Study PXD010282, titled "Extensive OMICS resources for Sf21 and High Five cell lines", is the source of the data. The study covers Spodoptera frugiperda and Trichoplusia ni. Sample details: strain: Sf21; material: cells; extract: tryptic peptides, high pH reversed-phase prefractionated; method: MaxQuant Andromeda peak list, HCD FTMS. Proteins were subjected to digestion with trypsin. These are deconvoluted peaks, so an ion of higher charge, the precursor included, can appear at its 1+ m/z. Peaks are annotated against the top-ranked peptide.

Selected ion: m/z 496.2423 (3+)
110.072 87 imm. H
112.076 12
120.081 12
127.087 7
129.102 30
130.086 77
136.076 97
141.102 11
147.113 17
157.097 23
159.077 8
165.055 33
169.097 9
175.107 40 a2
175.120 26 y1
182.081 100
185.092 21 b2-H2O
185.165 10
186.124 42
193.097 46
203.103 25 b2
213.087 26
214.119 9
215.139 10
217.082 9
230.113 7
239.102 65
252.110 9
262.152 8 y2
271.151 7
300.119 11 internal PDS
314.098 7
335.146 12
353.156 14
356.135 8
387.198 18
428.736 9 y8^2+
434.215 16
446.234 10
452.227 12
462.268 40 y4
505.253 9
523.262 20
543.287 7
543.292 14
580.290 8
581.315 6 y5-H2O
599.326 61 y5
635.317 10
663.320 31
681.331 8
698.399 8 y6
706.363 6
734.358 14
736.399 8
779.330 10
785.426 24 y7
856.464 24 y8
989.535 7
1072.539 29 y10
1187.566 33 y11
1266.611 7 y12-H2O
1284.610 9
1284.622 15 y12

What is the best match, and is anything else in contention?
TTPDSEASVHSISR
Est. probability: 99%

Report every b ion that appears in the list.
b2.

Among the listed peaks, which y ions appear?
y1, y2, y4, y5, y6, y7, y8, y10, y11 and y12.

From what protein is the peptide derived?
SFRICE_013024 (SFRICE_013024, A0A2H1VVF5, Spodoptera frugiperda), residues 205 to 218 (shared; other genes: 1).